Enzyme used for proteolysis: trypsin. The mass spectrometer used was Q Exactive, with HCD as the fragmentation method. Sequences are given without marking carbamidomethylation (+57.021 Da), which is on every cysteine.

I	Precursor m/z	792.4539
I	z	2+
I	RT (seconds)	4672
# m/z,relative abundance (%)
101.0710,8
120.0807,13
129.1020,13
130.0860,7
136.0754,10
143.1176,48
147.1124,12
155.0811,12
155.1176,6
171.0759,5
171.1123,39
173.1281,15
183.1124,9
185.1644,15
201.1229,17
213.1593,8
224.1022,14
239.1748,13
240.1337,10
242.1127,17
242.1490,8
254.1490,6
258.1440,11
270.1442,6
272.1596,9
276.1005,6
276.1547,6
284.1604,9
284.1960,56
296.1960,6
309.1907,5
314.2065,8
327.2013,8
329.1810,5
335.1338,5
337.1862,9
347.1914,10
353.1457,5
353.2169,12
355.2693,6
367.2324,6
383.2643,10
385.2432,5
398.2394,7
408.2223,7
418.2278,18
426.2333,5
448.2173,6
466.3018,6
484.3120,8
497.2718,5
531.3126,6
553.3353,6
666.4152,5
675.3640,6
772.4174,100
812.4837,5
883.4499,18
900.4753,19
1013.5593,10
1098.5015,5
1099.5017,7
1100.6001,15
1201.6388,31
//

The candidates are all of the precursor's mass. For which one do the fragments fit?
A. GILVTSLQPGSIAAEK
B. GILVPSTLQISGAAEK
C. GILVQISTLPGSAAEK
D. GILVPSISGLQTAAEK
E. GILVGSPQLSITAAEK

A, namely GILVTSLQPGSIAAEK. Totals of matched b and y ions: 16 for A, 9 for B, 10 for C, 8 for D and 8 for E.

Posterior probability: 99%
Fragment assignments: [(101.0710, "imm Q"), (129.1020, "y1-H2O"), (130.0860, "y1-NH3"), (143.1176, "a2"), (147.1124, "y1"), (155.0811, "internal-PG"), (171.1123, "b2"), (173.1281, "internal-VT-CO"), (183.1124, "internal-VT-H2O"), (185.1644, "internal-LV-CO"), (201.1229, "internal-VT"), (213.1593, "internal-LV"), (224.1022, "internal-PGS-H2O"), (242.1127, "internal-PGS"), (242.1490, "internal-LQ"), (254.1490, "internal-SIA-H2O"), (258.1440, "y2-H2O"), (272.1596, "internal-SIA"), (276.1547, "y2"), (284.1960, "b3"), (296.1960, "internal-LVT-H2O"), (314.2065, "internal-LVT"), (329.1810, "y3-H2O"), (347.1914, "y3"), (355.2693, "a4"), (383.2643, "b4"), (418.2278, "y4"), (426.2333, "internal-SLQP"), (466.3018, "b5-H2O"), (484.3120, "b5"), (497.2718, "internal-PGSIAA"), (531.3126, "y5"), (553.3353, "b6-H2O"), (666.4152, "b7-H2O"), (675.3640, "y7"), (772.4174, "y8"), (812.4837, "b8"), (883.4499, "y9-NH3"), (900.4753, "y9"), (1013.5593, "y10"), (1100.6001, "y11"), (1201.6388, "y12")]